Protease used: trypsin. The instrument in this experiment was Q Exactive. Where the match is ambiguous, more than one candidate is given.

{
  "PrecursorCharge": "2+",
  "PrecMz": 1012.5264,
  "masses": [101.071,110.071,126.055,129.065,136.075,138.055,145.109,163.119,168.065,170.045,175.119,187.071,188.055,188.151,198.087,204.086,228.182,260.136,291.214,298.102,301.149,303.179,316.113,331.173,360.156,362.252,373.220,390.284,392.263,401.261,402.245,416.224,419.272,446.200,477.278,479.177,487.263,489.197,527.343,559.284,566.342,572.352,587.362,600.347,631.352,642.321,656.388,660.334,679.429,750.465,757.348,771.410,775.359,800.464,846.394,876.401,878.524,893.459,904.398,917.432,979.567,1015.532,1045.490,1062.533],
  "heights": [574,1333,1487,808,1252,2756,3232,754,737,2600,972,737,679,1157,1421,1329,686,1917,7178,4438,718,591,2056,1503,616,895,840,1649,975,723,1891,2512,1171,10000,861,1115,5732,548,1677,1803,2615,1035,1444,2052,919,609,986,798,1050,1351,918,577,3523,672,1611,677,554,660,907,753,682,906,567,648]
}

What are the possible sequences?
(itraq4)-DADLTDAAQTQALFQK(itraq4)
Confidence: 0.99

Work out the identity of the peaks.
b3 446.200
y1 291.214
b6 775.359
tag ion 145.109
y3 566.342
b1 260.136
y2-17 402.245
b4 559.284
b7 846.394
b2 331.173
y5 750.465
y2 419.272
y4 679.429
b6-18 757.348
b5 660.334
b8 917.432
internal AD 187.071
y2-18 401.261
internal AQT 301.149
y7 979.567
b5-18 642.321
a2 303.179
immonium Q 101.071
b9 1045.490
y6 878.524

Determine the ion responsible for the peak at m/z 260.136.
At m/z 260.136 the ion is b1, which denotes the first residue (D), charge 1+.

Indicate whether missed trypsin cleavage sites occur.
Zero missed sites.